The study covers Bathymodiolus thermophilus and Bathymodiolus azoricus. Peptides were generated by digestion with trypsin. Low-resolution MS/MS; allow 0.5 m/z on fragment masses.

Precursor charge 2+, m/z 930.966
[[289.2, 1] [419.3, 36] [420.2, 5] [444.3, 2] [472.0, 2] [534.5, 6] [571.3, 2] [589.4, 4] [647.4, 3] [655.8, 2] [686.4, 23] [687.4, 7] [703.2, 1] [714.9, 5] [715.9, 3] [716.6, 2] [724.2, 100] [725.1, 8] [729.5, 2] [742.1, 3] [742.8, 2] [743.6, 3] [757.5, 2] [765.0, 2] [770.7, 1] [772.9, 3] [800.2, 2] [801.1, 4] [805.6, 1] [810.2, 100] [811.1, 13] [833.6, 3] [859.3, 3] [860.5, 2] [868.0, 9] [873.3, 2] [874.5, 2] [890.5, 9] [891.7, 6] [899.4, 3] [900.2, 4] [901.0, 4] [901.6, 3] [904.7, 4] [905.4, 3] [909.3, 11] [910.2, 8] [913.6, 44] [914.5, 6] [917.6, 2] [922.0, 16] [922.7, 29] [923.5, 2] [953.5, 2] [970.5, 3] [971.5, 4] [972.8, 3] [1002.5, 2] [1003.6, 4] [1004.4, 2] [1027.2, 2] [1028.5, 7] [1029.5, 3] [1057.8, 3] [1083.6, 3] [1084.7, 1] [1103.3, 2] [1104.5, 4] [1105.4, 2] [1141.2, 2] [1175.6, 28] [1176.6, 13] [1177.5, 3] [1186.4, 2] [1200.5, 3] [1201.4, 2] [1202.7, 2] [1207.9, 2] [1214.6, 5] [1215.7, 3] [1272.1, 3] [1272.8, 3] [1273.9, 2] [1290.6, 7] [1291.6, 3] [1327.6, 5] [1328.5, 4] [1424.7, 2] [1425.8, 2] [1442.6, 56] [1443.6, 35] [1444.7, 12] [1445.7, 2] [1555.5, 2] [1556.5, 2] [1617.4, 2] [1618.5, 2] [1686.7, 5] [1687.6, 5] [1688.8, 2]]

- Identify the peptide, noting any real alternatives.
    LEGDRDATLGWIDIMR - confident, 99%

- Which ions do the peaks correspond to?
  419.3 y3, 534.5 y4, 647.4 y5, 833.6 y6, 890.5 y7, 1003.6 y8, 1104.5 y9, 1175.6 y10, 1290.6 y11, 724.2 y12(2+), 810.2 y14(2+), 571.3 b5, 686.4 b6, 971.5 b9, 1028.5 b10, 1214.6 b11, 1327.6 b12, 1442.6 b13, 1686.7 b15, 1424.7 b13-18, 1425.8 b13-17, 922.0 parent-18(2+), 420.2 y3 13C, 687.4 b6 13C, 891.7 y7 13C, 1004.4 y8 13C, 1029.5 b10 13C, 1105.4 y9 13C, 1176.6 y10 13C, 1215.7 b11 13C, 1291.6 y11 13C, 1328.5 b12 13C, 1443.6 b13 13C, 1687.6 b15 13C

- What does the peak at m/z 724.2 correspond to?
  m/z 724.2 corresponds to y12(2+), i.e. the last 12 residues (RDATLGWIDIMR), charge 2+.